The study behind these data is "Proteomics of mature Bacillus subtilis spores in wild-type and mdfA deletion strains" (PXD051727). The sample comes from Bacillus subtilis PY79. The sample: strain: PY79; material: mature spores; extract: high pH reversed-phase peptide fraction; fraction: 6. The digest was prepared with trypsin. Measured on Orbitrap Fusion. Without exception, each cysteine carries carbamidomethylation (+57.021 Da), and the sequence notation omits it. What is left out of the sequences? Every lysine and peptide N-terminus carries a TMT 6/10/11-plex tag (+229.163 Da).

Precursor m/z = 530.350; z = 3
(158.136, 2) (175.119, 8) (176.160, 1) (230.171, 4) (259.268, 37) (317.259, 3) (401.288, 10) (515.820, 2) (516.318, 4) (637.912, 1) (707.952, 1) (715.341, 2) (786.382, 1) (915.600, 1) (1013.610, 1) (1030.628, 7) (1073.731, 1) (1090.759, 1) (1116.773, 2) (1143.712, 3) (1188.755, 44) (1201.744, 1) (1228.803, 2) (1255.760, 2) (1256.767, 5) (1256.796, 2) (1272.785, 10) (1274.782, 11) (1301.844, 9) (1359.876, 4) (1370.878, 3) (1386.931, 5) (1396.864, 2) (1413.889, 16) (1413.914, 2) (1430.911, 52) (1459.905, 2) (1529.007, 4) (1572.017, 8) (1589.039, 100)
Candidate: KKEDLIR
Confidence: uncertain, 60%
Other candidates: KKEDLLR (outside chance, 35%)
Leucine and isoleucine cannot be told apart here.
Observed mass: 1588.028 Da
Marked peaks under the best match: [(175.119, "y(1)"), (230.171, "cleaved tag"), (401.288, "y(3)"), (516.318, "y(4)"), (1073.731, "b(3)"), (1188.755, "b(4)"), (1301.844, "b(5)"), (1589.039, "parent")]